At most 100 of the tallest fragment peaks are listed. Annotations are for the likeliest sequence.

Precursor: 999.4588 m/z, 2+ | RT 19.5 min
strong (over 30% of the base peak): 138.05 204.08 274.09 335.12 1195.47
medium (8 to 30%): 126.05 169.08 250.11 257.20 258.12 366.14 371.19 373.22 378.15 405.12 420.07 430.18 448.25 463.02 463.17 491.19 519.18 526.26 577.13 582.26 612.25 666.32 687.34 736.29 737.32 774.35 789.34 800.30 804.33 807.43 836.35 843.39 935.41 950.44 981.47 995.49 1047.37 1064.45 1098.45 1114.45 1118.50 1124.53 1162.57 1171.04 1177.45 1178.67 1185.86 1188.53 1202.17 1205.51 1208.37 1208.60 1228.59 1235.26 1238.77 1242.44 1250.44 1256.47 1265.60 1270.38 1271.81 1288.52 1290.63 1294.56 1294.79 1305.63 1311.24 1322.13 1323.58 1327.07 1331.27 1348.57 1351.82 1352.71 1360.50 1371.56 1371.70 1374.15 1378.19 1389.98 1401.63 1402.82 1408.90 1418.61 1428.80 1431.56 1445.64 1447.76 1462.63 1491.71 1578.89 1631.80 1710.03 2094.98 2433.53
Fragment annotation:
y4+ 491.19
y10+ 1162.57
b6+ 612.25
b8+ +SH 836.35
b9+ +V 935.41
b10+ +E 1064.45
b11+ +M 1195.47
b12+ +K 1323.58
b4-NH3+ 366.14
b10-NH3+ 1047.37
b11-H2O+ 1177.45
b12-H2O+ 1305.63
b13-H2O+ 1418.61
Matches:
1. [Gln->pyro-Glu]-QVDGDNSHVEMKLAVDEE	probable
Precursor mass error: +17.3 ppm; Matched intensity: 15%; Bond coverage: 7 of 17; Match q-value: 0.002; From protein: Transferrin receptor protein 1 (TFRC, P02786); Protein's organism: Homo sapiens

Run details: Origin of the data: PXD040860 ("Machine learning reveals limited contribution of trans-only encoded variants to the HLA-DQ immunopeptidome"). Taxonomy: Homo sapiens. The sample: run type: fraction series; strain: IHW09013; material: HLA-homozygous B lymphoblastoid cells; medium: RPMI with 15% fetal bovine serum and sodium pyruvate; extract: HLA-DQ-bound peptides (SPVL3 antibody affinity eluate); fraction: RP-HPLC fraction 19. The peptides were measured without protease digestion. Instrument | TripleTOF 5600.